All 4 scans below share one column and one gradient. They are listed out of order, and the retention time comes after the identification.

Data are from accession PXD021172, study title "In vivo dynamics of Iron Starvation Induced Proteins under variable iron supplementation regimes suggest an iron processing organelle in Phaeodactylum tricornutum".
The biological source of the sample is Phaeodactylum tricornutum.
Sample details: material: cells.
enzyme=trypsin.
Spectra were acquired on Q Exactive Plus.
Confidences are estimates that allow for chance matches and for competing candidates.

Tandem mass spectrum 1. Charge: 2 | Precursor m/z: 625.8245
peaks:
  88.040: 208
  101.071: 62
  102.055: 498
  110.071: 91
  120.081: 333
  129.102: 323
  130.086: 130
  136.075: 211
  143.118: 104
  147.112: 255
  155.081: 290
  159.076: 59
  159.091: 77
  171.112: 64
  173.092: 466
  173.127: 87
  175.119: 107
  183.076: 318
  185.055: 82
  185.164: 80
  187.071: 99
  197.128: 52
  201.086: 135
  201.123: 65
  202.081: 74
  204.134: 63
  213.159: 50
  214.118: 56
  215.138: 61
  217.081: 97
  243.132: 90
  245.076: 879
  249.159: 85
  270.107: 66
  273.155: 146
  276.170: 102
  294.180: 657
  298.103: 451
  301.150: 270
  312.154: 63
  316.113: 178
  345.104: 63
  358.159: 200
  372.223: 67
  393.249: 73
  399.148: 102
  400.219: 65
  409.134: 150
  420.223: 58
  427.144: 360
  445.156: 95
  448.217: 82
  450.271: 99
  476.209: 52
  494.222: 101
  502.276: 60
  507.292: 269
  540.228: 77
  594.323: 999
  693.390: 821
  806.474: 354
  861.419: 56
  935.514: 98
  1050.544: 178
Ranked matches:
1. EADELVSGGVFK - highly likely
Annotation:
* 594.32 = y6
* 245.08 = internal DE
* 693.39 = y7
* 294.18 = y2
* 102.06 = a1
* 173.09 = a2
* 298.10 = b3-H2O
* 427.14 = b4-H2O
* 806.47 = y8
* 120.08 = imm F
* 129.10 = y1-H2O
* 183.08 = b2-H2O
* 301.15 = internal VSGG
* 507.29 = y5
* 147.11 = y1
* 88.04 = imm D
* 358.16 = internal DEL
* 316.11 = b3
* 1050.54 = y10
* 201.09 = b2
* 130.09 = y1-NH3
* 276.17 = y2-H2O
* 187.07 = internal AD
* 450.27 = y4
* 935.51 = y9
* 217.08 = internal DE-CO
* 445.16 = b4
* 243.13 = internal EL
* 185.16 = internal LV-CO
* 540.23 = b5-H2O
* 202.08 = internal SGG
* 393.25 = y3
* 215.14 = internal EL-CO
* 159.08 = internal AD-CO
* 214.12 = internal GGV
* 213.16 = internal LV
Recorded at 46.3 min

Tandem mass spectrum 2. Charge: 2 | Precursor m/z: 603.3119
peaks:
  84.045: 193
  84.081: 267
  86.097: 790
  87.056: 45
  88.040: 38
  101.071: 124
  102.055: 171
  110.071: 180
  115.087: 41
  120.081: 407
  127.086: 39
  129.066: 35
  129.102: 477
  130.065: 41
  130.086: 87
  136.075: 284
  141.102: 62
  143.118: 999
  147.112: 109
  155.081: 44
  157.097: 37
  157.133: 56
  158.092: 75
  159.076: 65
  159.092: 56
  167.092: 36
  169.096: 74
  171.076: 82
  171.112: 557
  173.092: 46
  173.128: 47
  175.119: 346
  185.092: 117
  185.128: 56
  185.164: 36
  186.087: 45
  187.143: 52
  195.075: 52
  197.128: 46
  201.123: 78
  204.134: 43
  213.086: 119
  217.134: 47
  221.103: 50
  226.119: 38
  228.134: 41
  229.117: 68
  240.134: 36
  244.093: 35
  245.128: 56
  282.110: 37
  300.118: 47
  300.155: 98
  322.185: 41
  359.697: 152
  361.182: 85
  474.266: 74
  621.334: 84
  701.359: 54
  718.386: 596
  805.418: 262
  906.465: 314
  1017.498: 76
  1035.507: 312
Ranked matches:
1. AVETSPFLE[+57.0215]R - highly likely
Annotation:
* 143.12 = a2
* 86.10 = imm L/I
* 718.39 = y5
* 171.11 = b2
* 120.08 = imm F
* 175.12 = y1
* 906.47 = y7
* 1035.51 = y8
* 805.42 = y6
* 84.05 = imm E-H2O
* 102.06 = imm E
* 359.70 = y5²⁺
* 185.09 = internal SP
* 300.16 = b3
* 361.18 = y2
* 621.33 = y4
* 201.12 = internal VE-CO
* 1017.50 = y8-H2O
* 158.09 = y1-NH3
* 474.27 = y3
* 229.12 = internal VE
* 245.13 = internal PF
* 701.36 = y5-NH3
* 217.13 = internal PF-CO
* 157.10 = internal SP-CO
Recorded at 37.8 min

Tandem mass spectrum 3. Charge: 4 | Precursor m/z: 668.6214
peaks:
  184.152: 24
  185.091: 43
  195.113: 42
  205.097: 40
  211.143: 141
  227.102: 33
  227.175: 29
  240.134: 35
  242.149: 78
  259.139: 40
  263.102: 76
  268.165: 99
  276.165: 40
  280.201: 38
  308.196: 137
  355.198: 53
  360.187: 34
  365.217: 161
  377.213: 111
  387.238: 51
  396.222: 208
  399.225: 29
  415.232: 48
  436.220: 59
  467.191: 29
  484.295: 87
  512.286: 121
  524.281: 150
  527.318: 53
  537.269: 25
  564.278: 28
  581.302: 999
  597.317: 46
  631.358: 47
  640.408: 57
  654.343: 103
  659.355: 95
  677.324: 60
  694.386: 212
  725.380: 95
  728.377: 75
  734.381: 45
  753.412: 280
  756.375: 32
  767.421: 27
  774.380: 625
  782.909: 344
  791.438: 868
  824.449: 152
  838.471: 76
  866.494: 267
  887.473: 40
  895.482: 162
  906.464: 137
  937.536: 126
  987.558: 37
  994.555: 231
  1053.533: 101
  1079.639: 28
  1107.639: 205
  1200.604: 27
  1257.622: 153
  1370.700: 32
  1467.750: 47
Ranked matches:
1. AVAPEKEIGVLPPIGFFDPLGFTTR - almost certain
Annotation:
* 581.30 = y5
* 791.44 = y7
* 782.91 = y14²⁺
* 994.56 = b10
* 694.39 = y6
* 396.22 = y7²⁺
* 1107.64 = b11
* 895.48 = b9
* 365.22 = internal PPIG
* 1257.62 = y11
* 524.28 = y4
* 211.14 = internal LP
* 308.20 = internal LPP
* 906.46 = y8
* 512.29 = internal PPIGF
* 377.21 = y3
* 654.34 = internal PEKEIG
* 1053.53 = y9
* 268.17 = internal VAP
* 725.38 = b7
* 659.36 = internal PPIGFF
* 242.15 = b3
* 838.47 = b8
* 263.10 = internal FD
* 677.32 = internal PIGFFD
* 355.20 = internal PEK
* 415.23 = internal PIGF
* 1467.75 = y13
* 734.38 = y13²⁺
* 195.11 = internal PP
* 276.17 = y2
* 205.10 = internal GF
* 259.14 = y2-NH3
* 360.19 = y3-NH3
* 227.10 = internal PE
* 1370.70 = y12
* 399.23 = internal EIGV
* 467.19 = internal GFFD
* 564.28 = y5-NH3
* 1079.64 = a11
* 1200.60 = y10
Recorded at 83.8 min

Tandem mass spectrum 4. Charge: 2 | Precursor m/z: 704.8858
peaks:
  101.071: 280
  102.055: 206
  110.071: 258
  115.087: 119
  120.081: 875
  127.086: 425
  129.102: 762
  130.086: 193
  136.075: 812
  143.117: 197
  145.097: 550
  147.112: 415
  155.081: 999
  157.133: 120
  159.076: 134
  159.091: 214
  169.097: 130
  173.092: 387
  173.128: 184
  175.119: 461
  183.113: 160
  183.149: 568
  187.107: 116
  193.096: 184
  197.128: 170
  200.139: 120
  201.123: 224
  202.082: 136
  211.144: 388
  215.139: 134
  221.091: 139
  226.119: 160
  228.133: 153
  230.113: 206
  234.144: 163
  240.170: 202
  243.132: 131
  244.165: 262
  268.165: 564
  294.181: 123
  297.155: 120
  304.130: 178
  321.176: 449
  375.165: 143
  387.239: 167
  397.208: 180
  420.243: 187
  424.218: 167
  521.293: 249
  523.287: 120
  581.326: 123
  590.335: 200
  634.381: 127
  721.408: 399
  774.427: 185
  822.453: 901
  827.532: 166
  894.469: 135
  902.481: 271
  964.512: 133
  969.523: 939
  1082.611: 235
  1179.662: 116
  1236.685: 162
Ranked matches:
1. TAGPLFTSLTVSSK - almost certain
Annotation:
* 155.08 = b2-H2O
* 969.52 = y9
* 822.45 = y8
* 120.08 = imm F
* 129.10 = y1-H2O
* 183.15 = internal PL-CO
* 268.17 = internal GPL
* 145.10 = a2
* 321.18 = y3
* 147.11 = y1
* 721.41 = y7
* 211.14 = internal PL
* 173.09 = b2
* 521.29 = y5
* 1082.61 = y10
* 201.12 = internal SL
* 230.11 = b3
* 590.34 = y11²⁺
* 130.09 = y1-NH3
* 420.24 = y4
* 173.13 = internal SL-CO
* 197.13 = internal LT-H2O
* 234.14 = y2
* 1236.69 = y12
* 183.11 = internal SL-H2O
* 226.12 = internal AGP
* 215.14 = internal LT
* 169.10 = internal VS-H2O
* 634.38 = y6
* 581.33 = y11-H2O²⁺
* 1179.66 = y11
* 187.11 = internal VS
Recorded at 52.5 min